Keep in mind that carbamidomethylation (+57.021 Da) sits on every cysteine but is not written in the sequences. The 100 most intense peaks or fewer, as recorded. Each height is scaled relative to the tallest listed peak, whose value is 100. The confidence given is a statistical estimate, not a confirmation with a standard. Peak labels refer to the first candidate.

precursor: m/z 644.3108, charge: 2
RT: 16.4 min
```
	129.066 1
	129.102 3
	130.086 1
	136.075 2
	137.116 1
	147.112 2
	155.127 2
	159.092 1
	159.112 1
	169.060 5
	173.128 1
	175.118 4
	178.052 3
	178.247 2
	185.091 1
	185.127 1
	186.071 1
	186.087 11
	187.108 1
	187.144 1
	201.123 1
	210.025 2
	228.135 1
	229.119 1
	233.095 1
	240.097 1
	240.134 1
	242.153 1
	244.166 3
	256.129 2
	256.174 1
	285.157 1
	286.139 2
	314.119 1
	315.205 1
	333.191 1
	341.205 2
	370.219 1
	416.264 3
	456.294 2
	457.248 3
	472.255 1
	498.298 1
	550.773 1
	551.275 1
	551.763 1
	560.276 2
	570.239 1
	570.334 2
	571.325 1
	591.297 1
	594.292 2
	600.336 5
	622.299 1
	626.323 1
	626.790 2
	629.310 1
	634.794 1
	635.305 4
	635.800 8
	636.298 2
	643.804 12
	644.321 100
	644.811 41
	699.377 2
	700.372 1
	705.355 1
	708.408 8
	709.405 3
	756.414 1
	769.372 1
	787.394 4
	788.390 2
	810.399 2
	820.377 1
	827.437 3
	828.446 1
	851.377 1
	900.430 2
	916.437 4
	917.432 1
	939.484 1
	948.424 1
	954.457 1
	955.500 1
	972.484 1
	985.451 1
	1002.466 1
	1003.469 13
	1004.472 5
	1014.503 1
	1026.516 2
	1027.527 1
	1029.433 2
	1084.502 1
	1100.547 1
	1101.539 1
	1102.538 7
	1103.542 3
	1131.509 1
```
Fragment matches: y1+ (155.127), y2+ (256.174), y4+ (456.294), y5+ (571.325), y7+ (787.394), y8+ (916.437), y9+ (1003.469), y10+ (1102.538), y10++ (551.763), b2+ (186.087), b3+ (285.157), y1-H2O+ (137.116), y7-H2O+ (769.372), y9-H2O+ (985.451), b2-NH3+ (169.060), parent-H2O++ (635.305), parent-NH3++ (635.800), parent-NH3++ isotope (636.298), y9+ isotope (1004.472), y10+ isotope (1103.542)
Sequence: GQVSESEDSITK[Label:13C(6)15N(2)]
P(correct): 99%
Modified residues: a heavy SILAC label on K12; Calculated monoisotopic mass: 1286.6081 Da; Error: -0.8 ppm; Intensity explained: 21%; Backbone bonds with an ion: 8 of 11; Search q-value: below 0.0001; Protein's organism: Homo sapiens; Residues whose order the peaks leave open: G1-Q2, S6-E7, S9-I10

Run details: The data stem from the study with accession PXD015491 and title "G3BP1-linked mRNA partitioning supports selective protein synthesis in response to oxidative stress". The sample analysed here came from Homo sapiens. Conditions of this sample: strain: PC-3; material: cells; extract: streptavidin pull-down of APEX-biotinylated proteins; silac mix: light empty-vector APEX control and heavy APEX-G3BP1. The protein sample was treated with trypsin for digestion. Acquired on Orbitrap Fusion Lumos with HCD.